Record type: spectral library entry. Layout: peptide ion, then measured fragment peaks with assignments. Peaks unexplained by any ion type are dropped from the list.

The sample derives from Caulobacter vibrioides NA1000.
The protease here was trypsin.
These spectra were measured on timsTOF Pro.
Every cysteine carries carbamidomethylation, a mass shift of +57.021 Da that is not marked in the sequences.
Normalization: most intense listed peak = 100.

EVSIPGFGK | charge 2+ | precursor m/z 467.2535
201.121 | 4 (a2+)
351.202 | 5 (y3+)
408.221 | 17 (y4+)
505.276 | 100 (y5+)
508.280 | 4 (b5-H2O+)
618.357 | 11 (y6+)
705.391 | 10 (y7+)
Estimated confidence: very high, 99%

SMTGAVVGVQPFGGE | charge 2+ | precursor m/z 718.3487
359.134 | 6 (b4-H2O+)
384.220 | 8 (VGVQ internal)
420.191 | 13 (a5+)
430.179 | 26 (b5-H2O+)
448.186 | 19 (b5+)
506.224 | 100 (y5+)
529.238 | 20 (b6-H2O+)
547.257 | 22 (b6+)
616.265 | 11 (y6-H2O+)
628.308 | 23 (b7-H2O+)
634.279 | 22 (y6+)
646.315 | 11 (b7+)
703.342 | 11 (b8+)
790.376 | 49 (y8+)
802.411 | 23 (b9+)
889.440 | 23 (y9+)
1116.563 | 7 (y12+)
Estimated confidence: very high, 99%

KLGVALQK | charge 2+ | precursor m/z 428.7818
228.132 | 6 (GVA internal)
242.150 | 4 (LQ internal)
242.186 | 4 (b2+)
257.158 | 8 (y2-H2O+)
258.142 | 10 (y2-NH3+)
270.181 | 3 (LGV internal)
275.168 | 10 (y2+)
282.182 | 2 (b3-NH3+)
313.186 | 5 (ALQ internal)
341.218 | 19 (LGVA internal)
370.279 | 6 (a4+)
381.251 | 7 (b4-NH3+)
388.252 | 22 (y3+)
398.269 | 2 (b4+)
441.314 | 5 (a5+)
442.262 | 10 (y4-NH3+)
459.289 | 22 (y4+)
469.310 | 16 (b5+)
554.402 | 13 (a6+)
558.360 | 12 (y5+)
565.372 | 8 (b6-NH3+)
582.393 | 19 (b6+)
598.353 | 6 (y6-NH3+)
615.381 | 100 (y6+)
710.449 | 20 (b7+)
728.464 | 65 (y7+)
856.557 | 22 (prec+)
Estimated confidence: very high, 99%